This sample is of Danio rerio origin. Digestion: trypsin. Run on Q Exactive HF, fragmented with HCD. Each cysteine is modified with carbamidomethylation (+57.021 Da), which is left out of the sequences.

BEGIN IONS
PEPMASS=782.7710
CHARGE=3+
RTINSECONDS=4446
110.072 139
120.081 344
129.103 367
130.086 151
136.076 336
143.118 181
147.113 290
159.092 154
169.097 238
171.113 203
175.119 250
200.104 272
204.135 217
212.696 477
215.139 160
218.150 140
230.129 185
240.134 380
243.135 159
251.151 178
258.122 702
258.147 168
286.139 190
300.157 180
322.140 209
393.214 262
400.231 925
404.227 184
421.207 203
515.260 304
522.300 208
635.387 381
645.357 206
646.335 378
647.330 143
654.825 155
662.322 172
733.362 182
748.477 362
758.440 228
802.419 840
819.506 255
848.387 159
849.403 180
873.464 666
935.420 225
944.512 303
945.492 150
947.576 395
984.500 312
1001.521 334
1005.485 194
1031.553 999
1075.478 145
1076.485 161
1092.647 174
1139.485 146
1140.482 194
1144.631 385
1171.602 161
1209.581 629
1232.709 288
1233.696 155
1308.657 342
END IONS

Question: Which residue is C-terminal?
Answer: Lysine, i.e. K.

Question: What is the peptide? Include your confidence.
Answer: IHTGLILAQLDGLQAGVNQWAK - 99%

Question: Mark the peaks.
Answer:
110.072	immonium H
129.103	y1-18
130.086	y1-17
147.113	y1
159.092	immonium W
218.150	y2
251.151	b2
286.139	int. LDG
404.227	y3
515.260	y4-17
522.300	b5
635.387	b6
646.335	y5
748.477	b7
802.419	y7
819.506	b8
873.464	y8
947.576	b9
984.500	y9-17
1001.521	y9
1171.602	y11
1232.709	b12